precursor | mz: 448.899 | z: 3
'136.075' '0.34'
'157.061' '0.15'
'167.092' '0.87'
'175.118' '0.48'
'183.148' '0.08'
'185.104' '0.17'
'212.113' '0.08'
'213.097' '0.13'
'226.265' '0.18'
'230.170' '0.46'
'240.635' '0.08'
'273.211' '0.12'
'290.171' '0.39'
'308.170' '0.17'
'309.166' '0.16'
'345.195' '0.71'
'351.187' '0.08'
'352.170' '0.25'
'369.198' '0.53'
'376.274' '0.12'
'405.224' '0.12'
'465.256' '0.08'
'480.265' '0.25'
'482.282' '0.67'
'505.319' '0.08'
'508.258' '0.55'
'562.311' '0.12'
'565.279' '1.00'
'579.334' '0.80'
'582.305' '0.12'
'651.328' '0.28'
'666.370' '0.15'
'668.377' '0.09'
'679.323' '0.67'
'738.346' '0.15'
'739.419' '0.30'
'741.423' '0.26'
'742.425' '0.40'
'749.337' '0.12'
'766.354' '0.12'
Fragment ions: 565.279 is b3, 579.334 is y4, 345.195 is b1, 679.323 is b4, 482.282 is y3, 508.258 is b2, 369.198 is y2, 175.118 is y1, 230.170 is whole tag, 290.171 is y4 2+, 136.075 is imm(Y), 651.328 is a4, 480.265 is a2, 352.170 is y2-NH3, 308.170 is LH[Carbamidomethyl] internal, 185.104 is y2 2+, 666.370 is y5, 766.354 is b5, 562.311 is y4-NH3, 405.224 is PLH[Carbamidomethyl] internal, 351.187 is y2-H2O, 465.256 is y3-NH3
Putative peptide: [TMT6plex]-DYGNSPLH[Carbamidomethyl]R
Probability: 90%
Elemental formula: C55[13C]4H90N17[15N]O18; Monoisotopic mass: 1343.6785 Da; Explained intensity: 71%; Bonds covered: 8 of 8; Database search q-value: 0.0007; Organism: Homo sapiens; Neutral mass: 1343.675 Da; Residues whose order the peaks leave open: none

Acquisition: Biological source: Homo sapiens. The digest was prepared with trypsin. Fragmentation: HCD; instrument: Orbitrap Fusion.